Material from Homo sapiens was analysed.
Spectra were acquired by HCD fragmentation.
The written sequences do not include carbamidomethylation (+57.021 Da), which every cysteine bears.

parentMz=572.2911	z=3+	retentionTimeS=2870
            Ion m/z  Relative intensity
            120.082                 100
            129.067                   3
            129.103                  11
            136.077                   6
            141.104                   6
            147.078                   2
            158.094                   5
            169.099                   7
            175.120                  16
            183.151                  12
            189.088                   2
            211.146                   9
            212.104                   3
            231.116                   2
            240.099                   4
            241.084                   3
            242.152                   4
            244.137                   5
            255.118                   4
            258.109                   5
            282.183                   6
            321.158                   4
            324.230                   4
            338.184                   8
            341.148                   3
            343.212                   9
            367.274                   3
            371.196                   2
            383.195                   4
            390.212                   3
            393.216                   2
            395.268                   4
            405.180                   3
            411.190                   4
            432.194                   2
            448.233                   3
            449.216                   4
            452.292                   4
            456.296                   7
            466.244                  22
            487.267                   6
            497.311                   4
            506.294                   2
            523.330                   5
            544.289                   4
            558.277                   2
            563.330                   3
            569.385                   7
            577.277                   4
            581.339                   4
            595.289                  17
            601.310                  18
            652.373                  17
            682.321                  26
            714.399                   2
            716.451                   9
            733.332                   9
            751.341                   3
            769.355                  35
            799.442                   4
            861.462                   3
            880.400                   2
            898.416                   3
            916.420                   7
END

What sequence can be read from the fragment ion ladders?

Precursor (3+) at m/z 572.2911: neutral mass 1713.851 Da.

In the y series, reading runs from the C-terminus and begins at water plus a proton (19.018):
y1 175.120: +156.102 = R
y2 338.184: +163.064 = Y
y3 466.244: +128.060 = Q
y4 595.289: +129.045 = E
y5 682.321: +87.032 = S
y6 769.355: +87.034 = S
y7 916.420: +147.065 = F
Last y ion to whole peptide (MH+): 798.44 = residues not identified by this step

With a proton (1.007) as the starting point, the b ladder from the N-terminus reads:
b2 169.099: +168.092 = tentatively A + P, order unknown
b3 282.183: +113.084 = L/I
b4 395.268: +113.085 = L/I
b5 523.330: +128.062 = Q
b6 652.373: +129.043 = E
b7 799.442: +147.069 = F

That gives [168.092]LLQEFFSSEQYR; these steps do not settle the rest. Each L may be isoleucine.

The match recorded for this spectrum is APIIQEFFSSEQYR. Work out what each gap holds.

AP accounts for the 168.092 gap (calc. 168.090).
The whole peptide comes to 1713.836 Da, against 1713.851 measured.

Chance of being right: 99%
Annotation: 120.08 [imm(F)]; 136.08 [imm(Y)]; 141.10 [a2]; 158.09 [y1-NH3]; 169.10 [b2]; 175.12 [y1]; 183.15 [int PI-CO]; 211.15 [int PI]; 240.10 [int QE-H2O]; 242.15 [int IQ]; 258.11 [int QE]; 282.18 [b3]; 321.16 [y2-NH3]; 324.23 [int PII]; 338.18 [y2]; 367.27 [a4]; 371.20 [int IQE]; 395.27 [b4]; 405.18 [int QEF]; 448.23 [y3-H2O]; 449.22 [y3-NH3]; 452.29 [int PIIQ]; 466.24 [y3]; 523.33 [b5]; 577.28 [y4-H2O]; 595.29 [y4]; 652.37 [b6]; 682.32 [y5]; 751.34 [y6-H2O]; 769.36 [y6]; 799.44 [b7]; 898.42 [y7-H2O]; 916.42 [y7]